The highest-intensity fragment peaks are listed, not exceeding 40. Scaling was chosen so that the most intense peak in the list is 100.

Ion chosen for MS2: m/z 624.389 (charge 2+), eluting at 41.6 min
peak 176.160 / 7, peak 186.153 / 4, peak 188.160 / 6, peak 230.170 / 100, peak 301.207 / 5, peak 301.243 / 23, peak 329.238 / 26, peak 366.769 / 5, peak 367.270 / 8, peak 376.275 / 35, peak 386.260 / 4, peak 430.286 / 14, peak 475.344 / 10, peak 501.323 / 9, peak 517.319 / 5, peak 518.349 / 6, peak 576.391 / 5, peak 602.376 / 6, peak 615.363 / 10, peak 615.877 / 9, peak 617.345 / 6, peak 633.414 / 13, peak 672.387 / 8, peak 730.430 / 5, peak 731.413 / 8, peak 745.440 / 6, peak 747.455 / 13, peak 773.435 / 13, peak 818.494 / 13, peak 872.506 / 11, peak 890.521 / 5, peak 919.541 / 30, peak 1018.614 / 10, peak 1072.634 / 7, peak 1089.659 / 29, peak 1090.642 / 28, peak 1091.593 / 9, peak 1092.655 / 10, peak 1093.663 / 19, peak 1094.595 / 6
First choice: (+229.16)-VTANGTVK(+229.16) 99%
Theoretical neutral mass: 1246.7651 Da | Cleavages seen: 7 of 7 | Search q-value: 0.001 | Measured neutral mass: 1246.763 Da | Residues the ladder does not order: none
Marked peaks: intact tag at 230.17; a1 at 301.24; b1 at 329.24; y1 at 376.28; b2 at 430.29; y2 at 475.34; b3 at 501.32; y3 at 576.39; b4 at 615.36; parent-NH3^2 at 615.88; y4 at 633.41; b5 at 672.39; y5-NH3 at 730.43; a6 at 745.44; y5 at 747.46; b6 at 773.44; y6 at 818.49; b7 at 872.51; y7 at 919.54

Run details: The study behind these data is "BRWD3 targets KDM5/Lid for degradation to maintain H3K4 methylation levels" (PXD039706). The sample is from Drosophila melanogaster. Proteins were digested with trypsin. Peptides were fragmented with HCD and the spectra were recorded on Orbitrap Fusion.